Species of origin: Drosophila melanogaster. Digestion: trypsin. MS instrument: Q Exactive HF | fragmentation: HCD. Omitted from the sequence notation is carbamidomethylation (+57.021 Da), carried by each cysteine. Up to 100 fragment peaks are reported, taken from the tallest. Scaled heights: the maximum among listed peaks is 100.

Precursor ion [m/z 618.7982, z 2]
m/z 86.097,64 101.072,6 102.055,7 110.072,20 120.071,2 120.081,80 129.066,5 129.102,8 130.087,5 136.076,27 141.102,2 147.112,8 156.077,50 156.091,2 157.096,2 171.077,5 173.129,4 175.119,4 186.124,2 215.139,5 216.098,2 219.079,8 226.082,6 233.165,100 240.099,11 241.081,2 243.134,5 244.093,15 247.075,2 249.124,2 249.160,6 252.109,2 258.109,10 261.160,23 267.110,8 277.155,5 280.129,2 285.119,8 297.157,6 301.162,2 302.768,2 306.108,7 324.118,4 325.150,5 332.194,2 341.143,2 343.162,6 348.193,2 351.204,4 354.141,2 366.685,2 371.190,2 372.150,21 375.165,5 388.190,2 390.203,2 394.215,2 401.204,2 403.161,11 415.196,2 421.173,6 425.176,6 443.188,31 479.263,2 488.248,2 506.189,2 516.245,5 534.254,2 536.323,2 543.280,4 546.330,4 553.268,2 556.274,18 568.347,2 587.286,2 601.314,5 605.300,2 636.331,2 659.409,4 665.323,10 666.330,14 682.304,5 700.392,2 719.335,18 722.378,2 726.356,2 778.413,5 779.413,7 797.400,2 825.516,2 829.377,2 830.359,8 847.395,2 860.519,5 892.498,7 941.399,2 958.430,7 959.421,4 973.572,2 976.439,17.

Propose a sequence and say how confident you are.
FIEQYIASEH (confident)

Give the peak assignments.
86.097 = imm. L/I, 101.072 = imm. Q, 102.055 = imm. E, 110.072 = imm. H, 120.081 = imm. F, 136.076 = imm. Y, 156.077 = y1, 215.139 = internal-IE-CO, 233.165 = a2, 240.099 = internal-EQ-H2O, 243.134 = internal-IE, 249.160 = internal-YI-CO, 258.109 = internal-EQ, 261.160 = b2, 267.110 = y2-H2O, 277.155 = internal-YI, 285.119 = y2, 348.193 = internal-YIA, 354.141 = y3-H2O, 371.190 = internal-IEQ, 372.150 = y3, 390.203 = b3, 401.204 = internal-IASE, 403.161 = internal-EQY-H2O, 415.196 = y7-H2O^2, 421.173 = internal-EQY, 425.176 = y4-H2O, 443.188 = y4, 534.254 = internal-IEQY, 556.274 = y5, 719.335 = y6, 829.377 = y7-H2O, 847.395 = y7, 958.430 = y8-H2O, 976.439 = y8

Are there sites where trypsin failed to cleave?
Zero missed sites.

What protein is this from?
GH07821p (mRpS22, Q9VAY9), residues 347 to 356.